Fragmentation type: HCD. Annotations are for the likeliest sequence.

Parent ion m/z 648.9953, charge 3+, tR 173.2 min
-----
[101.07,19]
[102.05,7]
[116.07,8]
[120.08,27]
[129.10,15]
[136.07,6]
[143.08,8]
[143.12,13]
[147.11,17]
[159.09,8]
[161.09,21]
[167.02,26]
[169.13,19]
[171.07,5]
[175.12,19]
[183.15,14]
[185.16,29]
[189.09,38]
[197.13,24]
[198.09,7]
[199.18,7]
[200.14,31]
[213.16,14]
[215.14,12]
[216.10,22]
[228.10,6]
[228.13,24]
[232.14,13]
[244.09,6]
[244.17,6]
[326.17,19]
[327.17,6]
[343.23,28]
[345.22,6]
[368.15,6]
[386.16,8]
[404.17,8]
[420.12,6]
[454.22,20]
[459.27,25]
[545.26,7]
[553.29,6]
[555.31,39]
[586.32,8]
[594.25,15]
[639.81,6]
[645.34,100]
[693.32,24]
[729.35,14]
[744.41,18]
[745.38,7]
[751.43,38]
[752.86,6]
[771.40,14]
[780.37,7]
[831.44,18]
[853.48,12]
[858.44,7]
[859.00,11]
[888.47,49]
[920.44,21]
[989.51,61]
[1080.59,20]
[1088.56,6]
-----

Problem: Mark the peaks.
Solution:
175.12: y(1) +R
232.14: y(2) +G
345.22: y(3) +L
459.27: y(4) +N
645.34: y(5) +W
744.41: y(6) +V
831.44: y(7) +S
888.47: y(8) +G
989.51: y(9) +T
1088.56: y(10) +V
771.40: y(14)(2+)
189.09: b(2) +ST
404.17: b(4) +SQ
171.07: b(2)-H2O
386.16: b(4)-H2O
161.09: a(2)
326.17: PLD internal
454.22: QPLD internal
553.29: PLDQV internal
101.07: Q immonium
159.09: W immonium

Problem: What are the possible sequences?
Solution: STSQPLDQVTGSVWNLGR [99%]

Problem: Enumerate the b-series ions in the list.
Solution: b2 and b4.

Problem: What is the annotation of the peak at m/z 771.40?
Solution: m/z 771.40 is assigned as y(14)(2+), that is, the last 14 residues (PLDQVTGSVWNLGR), charge 2+.

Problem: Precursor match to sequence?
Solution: The calculated m/z is 648.9973, so the error is -3.1 ppm.

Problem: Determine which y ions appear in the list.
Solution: y1, y2, y3, y4, y5, y6, y7, y8, y9, y10 and y14.